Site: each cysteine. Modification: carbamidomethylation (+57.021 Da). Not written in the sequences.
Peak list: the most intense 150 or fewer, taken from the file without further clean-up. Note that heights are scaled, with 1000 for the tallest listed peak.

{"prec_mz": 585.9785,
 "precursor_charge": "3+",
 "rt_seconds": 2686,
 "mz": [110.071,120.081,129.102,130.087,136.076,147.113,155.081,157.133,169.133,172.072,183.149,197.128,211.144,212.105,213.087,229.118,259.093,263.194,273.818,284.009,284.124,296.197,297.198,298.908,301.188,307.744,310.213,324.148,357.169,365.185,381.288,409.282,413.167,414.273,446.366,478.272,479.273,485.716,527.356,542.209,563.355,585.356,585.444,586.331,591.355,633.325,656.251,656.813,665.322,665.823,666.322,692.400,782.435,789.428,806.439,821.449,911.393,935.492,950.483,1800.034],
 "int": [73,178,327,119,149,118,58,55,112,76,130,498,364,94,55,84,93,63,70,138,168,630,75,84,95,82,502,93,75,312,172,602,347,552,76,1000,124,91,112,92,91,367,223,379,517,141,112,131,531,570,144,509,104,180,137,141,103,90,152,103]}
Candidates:
1. LPVVPGEEENTILM(ox)AK	99%
Calculated monoisotopic mass: 1754.9124 Da
Intensity explained: 76%
Backbone bonds with an ion: 11 of 15
Protein match: Interferon-inducible GTPase 5 (IRGC, Q6NXR0)
Location: 6-21
Order not shown by the fragments: L1-P2, P5-G6, N10-T11, M14-A15
Fragment assignments: y1-H2O = 129.102; y1-NH3 = 130.087; y1 = 147.113; internal-PG = 155.081; internal-PV-CO = 169.133; a2 = 183.149; internal-PV = 197.128; b2 = 211.144; internal-EE = 259.093; internal-PGE = 284.124; internal-PVV = 296.197; internal-PVV+i = 297.198; y3-CH4SO = 301.188; b3 = 310.213; y3 = 365.185; a4 = 381.288; b4 = 409.282; internal-PGEE = 413.167; y4-CH4SO = 414.273; y4 = 478.272; y4+i = 479.273; y5-CH4SO = 527.356; internal-PGEEE = 542.209; b6 = 563.355; y5 = 591.355; internal-PGEEEN = 656.251; y12-H2O^2 = 665.322; y12-NH3^2 = 665.823; y12-NH3^2+i = 666.322; b7 = 692.400; y7-NH3 = 789.428; y7 = 806.439; b8 = 821.449; y8 = 935.492; b9 = 950.483

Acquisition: Species: Homo sapiens. Protease for the digest: trypsin. Precursor fragmentation: HCD.